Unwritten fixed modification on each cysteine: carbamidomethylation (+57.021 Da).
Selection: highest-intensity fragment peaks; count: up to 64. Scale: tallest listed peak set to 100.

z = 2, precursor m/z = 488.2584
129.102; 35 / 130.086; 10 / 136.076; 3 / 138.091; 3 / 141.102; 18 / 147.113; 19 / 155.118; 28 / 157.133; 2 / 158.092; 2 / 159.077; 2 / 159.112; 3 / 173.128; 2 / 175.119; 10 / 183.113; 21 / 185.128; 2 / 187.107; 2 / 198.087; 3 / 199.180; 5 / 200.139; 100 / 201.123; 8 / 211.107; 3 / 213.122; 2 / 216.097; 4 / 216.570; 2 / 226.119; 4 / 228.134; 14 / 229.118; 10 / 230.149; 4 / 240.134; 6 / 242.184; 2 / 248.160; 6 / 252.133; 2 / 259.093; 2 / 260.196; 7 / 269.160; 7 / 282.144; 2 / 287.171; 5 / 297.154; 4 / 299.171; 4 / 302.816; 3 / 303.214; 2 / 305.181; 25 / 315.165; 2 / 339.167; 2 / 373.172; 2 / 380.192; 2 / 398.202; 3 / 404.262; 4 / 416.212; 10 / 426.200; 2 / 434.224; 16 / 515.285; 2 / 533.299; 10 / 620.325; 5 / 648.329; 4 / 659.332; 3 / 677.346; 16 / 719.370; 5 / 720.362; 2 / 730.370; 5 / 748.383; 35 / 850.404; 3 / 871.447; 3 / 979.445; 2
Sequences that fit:
#1 NIAGSVEGTK: 0.99
PTMs: none
Elemental formula: C40H70N12O16
Theoretical neutral mass: 974.5033 Da
Matched intensity: 68%
Bond coverage: 7 of 9
Protein match: Exported protein (PMI1297, B4EVY8)
Residues: 216-225
Taxon: Proteus mirabilis
Observed mass: 974.502 Da
Order not shown by the fragments: N1-I2, S5-V6
Fragment annotation: 147.11 -> y1 +K; 248.16 -> y2 +T; 305.18 -> y3 +G; 434.22 -> y4 +E; 620.33 -> y6 +SV; 677.35 -> y7 +G; 748.38 -> y8 +A; 228.13 -> b2 +NI; 299.17 -> b3 +A; 129.10 -> y1-18; 130.09 -> y1-17; 230.15 -> y2-18; 287.17 -> y3-18; 416.21 -> y4-18; 515.29 -> y5-18; 659.33 -> y7-18; 730.37 -> y8-18; 211.11 -> b2-17; 282.14 -> b3-17; 339.17 -> b4-17; 426.20 -> b5-17; 200.14 -> a2; 157.13 -> int. IA-28; 159.08 -> int. GT; 159.11 -> int. SV-28; 185.13 -> int. IA; 187.11 -> int. SV; 198.09 -> int. AGS-18; 201.12 -> int. VE-28; 216.10 -> int. AGS; 229.12 -> int. VE; 315.17 -> int. AGSV; 373.17 -> int. GSVE

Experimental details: Species in the dataset: Candida albicans and Proteus mirabilis HI4320. The enzyme used for digestion was trypsin. Acquisition instrument: Q Exactive HF.